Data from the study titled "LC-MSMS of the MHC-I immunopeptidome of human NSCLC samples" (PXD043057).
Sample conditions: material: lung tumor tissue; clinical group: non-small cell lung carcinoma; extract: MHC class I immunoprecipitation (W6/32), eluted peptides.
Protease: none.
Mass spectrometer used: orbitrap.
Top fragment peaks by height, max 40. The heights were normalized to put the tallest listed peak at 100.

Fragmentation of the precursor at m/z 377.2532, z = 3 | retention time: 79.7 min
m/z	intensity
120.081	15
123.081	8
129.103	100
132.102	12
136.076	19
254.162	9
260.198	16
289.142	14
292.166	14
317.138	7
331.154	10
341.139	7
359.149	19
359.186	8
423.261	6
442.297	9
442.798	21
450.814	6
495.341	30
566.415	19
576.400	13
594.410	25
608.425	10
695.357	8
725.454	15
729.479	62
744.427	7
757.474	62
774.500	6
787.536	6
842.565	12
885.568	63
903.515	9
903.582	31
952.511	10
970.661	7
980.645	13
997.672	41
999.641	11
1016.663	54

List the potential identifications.
LPRLKVYKL 0.95

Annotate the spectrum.
  132.10 y1
  260.20 y2
  423.26 y3
  1016.66 y8
  608.43 b5
  999.64 y8-NH3
  980.65 b8-H2O
  136.08 immonium Y